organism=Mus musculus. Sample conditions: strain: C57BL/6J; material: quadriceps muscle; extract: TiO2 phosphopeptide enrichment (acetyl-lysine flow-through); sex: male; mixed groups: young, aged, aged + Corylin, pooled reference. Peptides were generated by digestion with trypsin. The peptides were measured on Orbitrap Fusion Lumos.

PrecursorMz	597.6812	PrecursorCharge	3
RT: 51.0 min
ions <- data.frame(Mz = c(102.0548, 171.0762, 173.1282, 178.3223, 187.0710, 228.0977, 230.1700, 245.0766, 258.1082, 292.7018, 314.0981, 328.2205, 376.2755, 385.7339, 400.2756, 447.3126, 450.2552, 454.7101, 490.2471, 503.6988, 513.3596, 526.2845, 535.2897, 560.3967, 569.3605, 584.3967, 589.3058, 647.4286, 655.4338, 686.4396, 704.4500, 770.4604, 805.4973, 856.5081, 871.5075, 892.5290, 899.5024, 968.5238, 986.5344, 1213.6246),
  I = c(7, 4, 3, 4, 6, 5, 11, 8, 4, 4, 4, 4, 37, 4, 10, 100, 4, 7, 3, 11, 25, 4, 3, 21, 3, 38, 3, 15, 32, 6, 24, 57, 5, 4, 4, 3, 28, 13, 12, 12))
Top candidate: (tmt)-GILAADESTGSIAK(tmt) (high, 99%)
Molecular formula: C72[13C]8H137N17[15N]2O26
Mass error: +1.5 ppm
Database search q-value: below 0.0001
Neutral mass: 1790.022 Da
Order not shown by the fragments: G1-I2
Peak labels: imm E = 102.0548 | internal AD = 187.0710 | intact tag = 230.1700 | internal DE = 245.0766 | internal AAD = 258.1082 | y1+ = 376.2755 | b2+ = 400.2756 | y2+ = 447.3126 | b3+ = 513.3596 | y3+ = 560.3967 | b4+ = 584.3967 | y4+ = 647.4286 | b5+ = 655.4338 | y5-H2O+ = 686.4396 | y5+ = 704.4500 | b6+ = 770.4604 | y6+ = 805.4973 | a7+ = 871.5075 | y7+ = 892.5290 | b7+ = 899.5024 | b8-H2O+ = 968.5238 | b8+ = 986.5344 | b11-H2O+ = 1213.6246